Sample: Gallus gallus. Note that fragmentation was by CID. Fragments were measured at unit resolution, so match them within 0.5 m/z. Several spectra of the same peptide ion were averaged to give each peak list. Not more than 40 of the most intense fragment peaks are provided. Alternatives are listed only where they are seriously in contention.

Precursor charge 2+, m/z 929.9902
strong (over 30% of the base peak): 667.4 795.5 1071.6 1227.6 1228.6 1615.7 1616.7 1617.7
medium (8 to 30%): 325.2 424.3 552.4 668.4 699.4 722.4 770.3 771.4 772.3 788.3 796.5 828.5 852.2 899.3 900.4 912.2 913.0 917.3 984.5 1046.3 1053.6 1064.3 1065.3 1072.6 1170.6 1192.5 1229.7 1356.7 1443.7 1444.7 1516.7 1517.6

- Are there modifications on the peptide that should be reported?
  Yes, the following: carbamidomethylation on C3.

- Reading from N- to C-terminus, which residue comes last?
  Residue: lysine (K).

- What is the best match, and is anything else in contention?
  GVC[Carbamidomethyl]VSEGVEFKPGAVVPK
Conf.: high

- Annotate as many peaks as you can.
  667.4 y7+; 795.5 y8+; 1071.6 y10+; 1170.6 y11+; 1227.6 y12+; 1356.7 y13+; 1443.7 y14+; 722.4 y14++; 852.2 y16++; 788.3 b8+; 917.3 b9+; 1064.3 b10+; 1192.5 b11+; 1516.7 b15+; 1615.7 b16+; 325.2 y3-H2O+; 424.3 y4-H2O+; 1053.6 y10-H2O+; 770.3 b8-H2O+; 899.3 b9-H2O+; 1046.3 b10-H2O+; 668.4 y7+ 13C; 771.4 b8-H2O+ 13C; 796.5 y8+ 13C; 900.4 b9-H2O+ 13C; 1065.3 b10+ 13C; 1072.6 y10+ 13C; 1228.6 y12+ 13C; 1444.7 y14+ 13C; 1517.6 b15+ 13C; 1616.7 b16+ 13C